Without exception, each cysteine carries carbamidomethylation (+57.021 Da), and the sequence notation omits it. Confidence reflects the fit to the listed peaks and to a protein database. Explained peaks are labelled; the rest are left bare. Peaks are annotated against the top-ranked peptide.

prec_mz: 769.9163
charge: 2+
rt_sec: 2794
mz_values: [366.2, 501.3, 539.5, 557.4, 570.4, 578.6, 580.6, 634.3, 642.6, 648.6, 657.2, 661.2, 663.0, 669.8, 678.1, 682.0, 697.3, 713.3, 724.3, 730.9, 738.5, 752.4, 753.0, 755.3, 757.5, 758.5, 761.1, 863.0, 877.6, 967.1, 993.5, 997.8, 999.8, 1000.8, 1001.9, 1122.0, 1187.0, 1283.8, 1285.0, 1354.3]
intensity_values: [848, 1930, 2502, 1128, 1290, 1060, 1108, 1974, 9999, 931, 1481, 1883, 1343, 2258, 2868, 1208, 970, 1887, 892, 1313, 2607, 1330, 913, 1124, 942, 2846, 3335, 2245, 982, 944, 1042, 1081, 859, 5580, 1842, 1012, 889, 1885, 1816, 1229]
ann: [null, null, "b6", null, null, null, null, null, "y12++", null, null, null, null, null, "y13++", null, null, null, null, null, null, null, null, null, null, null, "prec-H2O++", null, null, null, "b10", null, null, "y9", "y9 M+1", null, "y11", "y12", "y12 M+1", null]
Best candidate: SPAPGEPPFIKVGDK (confidence 99%)
Calculated monoisotopic mass: 1537.8140 Da
Explained intensity: 43%
Bonds covered: 5 of 14
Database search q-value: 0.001
Order not shown by the fragments: S1-P2, G5-E6, P7-I10, K11-K15

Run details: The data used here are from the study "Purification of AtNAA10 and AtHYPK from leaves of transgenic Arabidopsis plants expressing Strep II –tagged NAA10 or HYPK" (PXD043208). The biological source of the sample is Arabidopsis thaliana. Strep II-tagged NAA10 (in Col-0 background) and HYPK (in hypk-3 mutant background) were expressed in transgenic Arabidopsis, and the tagged proteins were affinity-purified from leaves of six-week-old short-day soil-grown plants to identify interaction partners of the N-terminal acetyltransferase A complex by mass spectrometry. Protease used: trypsin. The measurements used Q Exactive HF as the mass spectrometer and CID for fragmentation. MS2 resolution: low (0.5 m/z tolerance).